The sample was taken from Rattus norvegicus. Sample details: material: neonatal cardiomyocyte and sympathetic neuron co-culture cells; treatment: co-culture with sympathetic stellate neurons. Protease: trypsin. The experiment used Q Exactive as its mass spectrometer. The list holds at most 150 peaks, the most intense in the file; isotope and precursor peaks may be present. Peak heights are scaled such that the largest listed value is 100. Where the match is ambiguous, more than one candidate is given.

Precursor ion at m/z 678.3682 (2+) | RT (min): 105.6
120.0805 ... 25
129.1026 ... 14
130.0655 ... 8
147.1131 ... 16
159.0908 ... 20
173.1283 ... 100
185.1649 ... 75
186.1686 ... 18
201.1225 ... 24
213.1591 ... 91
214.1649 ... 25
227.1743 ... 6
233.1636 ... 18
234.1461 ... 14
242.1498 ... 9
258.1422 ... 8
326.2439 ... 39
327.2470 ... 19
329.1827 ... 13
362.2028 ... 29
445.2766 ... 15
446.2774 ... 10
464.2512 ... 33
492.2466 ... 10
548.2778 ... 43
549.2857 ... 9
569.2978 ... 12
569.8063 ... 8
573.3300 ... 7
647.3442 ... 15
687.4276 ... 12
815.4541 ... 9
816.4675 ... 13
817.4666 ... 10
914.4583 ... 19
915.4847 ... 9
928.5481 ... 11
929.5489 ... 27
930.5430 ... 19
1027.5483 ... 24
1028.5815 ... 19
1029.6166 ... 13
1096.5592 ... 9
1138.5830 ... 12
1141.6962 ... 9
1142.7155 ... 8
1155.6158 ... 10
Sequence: SIQLD[Dehydrated]GLVWGASK
Confidence: 0.85
Next best: something unlisted (0.15)
Modified residues: dehydration on D5
Molecular formula: C62H98N16O18
Theoretical neutral mass: 1354.7245 Da
Precursor mass error: -2.0 ppm
Cleavages seen: 8 of 12
Observed mass: 1354.722 Da
Stretches of unproven order: S1-I2, D5-L7, G10-A11
Marked peaks: 147.1131 y1, 234.1461 y2, 362.2028 y4, 548.2778 y5, 647.3442 y6, 914.4583 y9, 1027.5483 y10, 1155.6158 y11, 201.1225 b2, 329.1827 b3, 129.1026 y1-H2O, 1138.5830 y11-NH3, 569.2978 y11-H2O^2, 569.8063 y11-NH3^2, 173.1283 a2, 185.1649 internal-LV-CO, 213.1591 internal-LV, 242.1498 internal-IQ, 159.0908 imm W, 186.1686 internal-LV-CO iso1, 214.1649 internal-LV iso1, 549.2857 y5 iso1